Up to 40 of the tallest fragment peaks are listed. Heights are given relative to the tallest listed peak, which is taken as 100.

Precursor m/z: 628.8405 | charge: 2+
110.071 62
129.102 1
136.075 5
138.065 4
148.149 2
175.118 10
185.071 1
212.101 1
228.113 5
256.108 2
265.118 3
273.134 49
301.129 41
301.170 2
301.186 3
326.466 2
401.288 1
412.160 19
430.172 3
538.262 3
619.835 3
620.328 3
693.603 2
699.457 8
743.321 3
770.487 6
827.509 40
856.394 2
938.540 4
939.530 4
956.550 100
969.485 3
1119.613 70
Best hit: HYEGAGQILIR
Assignment confidence: 50%
Close rivals: HYEGAGQLLIR [50%]
Annotation (top candidate): 110.071 = Imm-H | 136.075 = Imm-Y | 175.118 = y1 | 273.134 = a2 | 301.129 = b2 | 401.288 = y3 | 412.160 = b3-H2O | 430.172 = b3 | 619.835 = precursor-H2O^2 | 620.328 = precursor-NH3^2 | 699.457 = y6 | 770.487 = y7 | 827.509 = y8 | 856.394 = b8 | 938.540 = y9-H2O | 939.530 = y9-NH3 | 956.550 = y9 | 969.485 = b9 | 1119.613 = y10

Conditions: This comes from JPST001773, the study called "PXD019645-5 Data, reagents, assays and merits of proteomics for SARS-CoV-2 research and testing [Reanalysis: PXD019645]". Deep-scale proteomes of cell line models used in SARS-CoV-2 research (Calu-3, Caco-2, ACE2-transfected A549, Vero E6) and proteome changes upon viral infection of Vero E6 cells, reanalysed here. Protein digestion was performed with trypsin. Analysis was carried out on Orbitrap Fusion Lumos.